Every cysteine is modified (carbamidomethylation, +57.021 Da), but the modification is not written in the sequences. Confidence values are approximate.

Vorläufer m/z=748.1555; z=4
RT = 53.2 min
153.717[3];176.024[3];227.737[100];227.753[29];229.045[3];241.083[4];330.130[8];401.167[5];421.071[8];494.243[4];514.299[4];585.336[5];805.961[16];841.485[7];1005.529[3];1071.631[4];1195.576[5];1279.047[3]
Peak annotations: y4 (514.299), y5 +A (585.336), y17(2+) (805.961), y18(2+) +A (841.485), b3 +(+42.01)-TDA (330.130), b4 +A (401.167), b11 (1195.576), b2-18 (241.083)
Peptide candidates:
1. (+42.01)-TDAAVSFAKDFLAGGVAAAISKTAVAPIER (confidence 90%)
Elemental formula: C134H217N35O42
Bonds covered: 7 of 29
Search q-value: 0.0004

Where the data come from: Proteins were proteolysed with trypsin. Acquired with HCD fragmentation.